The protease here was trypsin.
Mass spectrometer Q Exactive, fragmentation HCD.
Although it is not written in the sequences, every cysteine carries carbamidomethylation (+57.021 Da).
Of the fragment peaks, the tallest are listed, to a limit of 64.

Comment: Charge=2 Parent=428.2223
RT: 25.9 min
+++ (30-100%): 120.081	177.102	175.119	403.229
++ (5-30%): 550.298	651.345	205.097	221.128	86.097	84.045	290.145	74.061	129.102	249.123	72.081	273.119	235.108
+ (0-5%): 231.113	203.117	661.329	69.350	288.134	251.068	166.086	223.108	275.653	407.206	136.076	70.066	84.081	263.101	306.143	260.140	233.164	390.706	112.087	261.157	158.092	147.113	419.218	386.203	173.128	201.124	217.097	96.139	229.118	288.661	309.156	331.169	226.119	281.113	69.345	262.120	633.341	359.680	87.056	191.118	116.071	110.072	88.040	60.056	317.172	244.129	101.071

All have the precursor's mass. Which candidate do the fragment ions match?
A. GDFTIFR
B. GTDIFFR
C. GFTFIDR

The answer is C. Matches (b and y ions) = 1 for A, 1 for B and 8 for C.

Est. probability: 0.98
Fragment assignments:
175.119 → y1
290.145 → y2
403.229 → y3
550.298 → y4
275.653 → y4^2
651.345 → y5
205.097 → b2
306.143 → b3
158.092 → y1-NH3
273.119 → y2-NH3
386.203 → y3-NH3
317.172 → y5-H2O^2
390.706 → y6-H2O^2
288.134 → b3-H2O
177.102 → a2
419.218 → p-H2O^2
201.124 → int ID-CO
221.128 → int FT-CO
229.118 → int ID
231.113 → int FT-H2O
249.123 → int FT
74.061 → imm. T
86.097 → imm. L/I
88.040 → imm. D
112.087 → imm. R-NH3
120.081 → imm. F